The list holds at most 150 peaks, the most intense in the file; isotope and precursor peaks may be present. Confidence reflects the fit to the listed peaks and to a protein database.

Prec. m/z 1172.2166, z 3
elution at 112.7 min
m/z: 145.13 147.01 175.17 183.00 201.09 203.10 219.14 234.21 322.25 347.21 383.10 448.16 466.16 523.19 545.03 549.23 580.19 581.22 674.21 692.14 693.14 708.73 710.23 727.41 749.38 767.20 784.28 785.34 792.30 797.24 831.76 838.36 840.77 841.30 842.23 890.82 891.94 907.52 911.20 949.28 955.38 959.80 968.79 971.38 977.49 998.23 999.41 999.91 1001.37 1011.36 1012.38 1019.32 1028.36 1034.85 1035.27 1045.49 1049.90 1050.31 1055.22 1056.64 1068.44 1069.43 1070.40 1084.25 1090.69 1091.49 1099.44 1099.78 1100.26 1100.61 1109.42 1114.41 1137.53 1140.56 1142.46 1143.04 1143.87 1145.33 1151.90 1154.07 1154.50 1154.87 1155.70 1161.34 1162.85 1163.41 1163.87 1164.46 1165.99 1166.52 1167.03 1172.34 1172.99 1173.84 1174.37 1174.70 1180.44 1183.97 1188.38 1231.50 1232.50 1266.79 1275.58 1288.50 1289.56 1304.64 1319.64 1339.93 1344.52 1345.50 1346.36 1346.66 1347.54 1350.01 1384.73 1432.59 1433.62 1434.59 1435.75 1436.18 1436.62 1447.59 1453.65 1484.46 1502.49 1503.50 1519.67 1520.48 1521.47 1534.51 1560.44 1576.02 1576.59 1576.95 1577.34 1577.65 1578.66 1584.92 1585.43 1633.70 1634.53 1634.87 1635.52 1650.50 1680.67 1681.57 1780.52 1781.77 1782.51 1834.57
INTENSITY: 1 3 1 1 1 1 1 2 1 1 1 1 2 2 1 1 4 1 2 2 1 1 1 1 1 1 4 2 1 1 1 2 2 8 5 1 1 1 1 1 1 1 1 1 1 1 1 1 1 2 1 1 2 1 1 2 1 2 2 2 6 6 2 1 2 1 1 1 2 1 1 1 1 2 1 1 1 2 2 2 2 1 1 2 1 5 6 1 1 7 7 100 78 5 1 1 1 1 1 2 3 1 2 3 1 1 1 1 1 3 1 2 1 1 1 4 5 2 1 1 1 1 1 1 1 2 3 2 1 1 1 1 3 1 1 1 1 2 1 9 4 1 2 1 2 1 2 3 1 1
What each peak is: 147.01 (y1 +K), 234.21 (y2 +S), 347.21 (y3 +L), 448.16 (y4 +T), 838.36 (y7 +LNY), 1068.44 (y9 +DD), 1231.50 (y10 +Y), 1680.67 (y14), 1781.77 (y15 +T), 1049.90 (y18^2+ +SDD), 1650.50 (y28^2+), 977.49 (b9), 1140.56 (b10 +Y), 1034.85 (b18^2+), 1142.46 (b20^2+ +QS), 1584.92 (b27^2+), 1166.52 (parent-H2O^3+), 1681.57 (y14 13C)
Rank 1: KSTSIQGQFYYISDDTPHQSYDDLNYTLSK
Assignment confidence: confident, 99%
Modifications: none
Mass error: +1.9 ppm
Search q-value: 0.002
Source protein: 3 beta-hydroxysteroid dehydrogenase/Delta 5-->4-isomerase type 1 (Hsd3b1, P24815)

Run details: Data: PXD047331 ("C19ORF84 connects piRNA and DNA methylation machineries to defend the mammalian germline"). The sample comes from Mus musculus. The sample was digested using trypsin. Instrument: Orbitrap Fusion Lumos; fragmentation: HCD. Expect fragment mass errors of up to 0.5 m/z.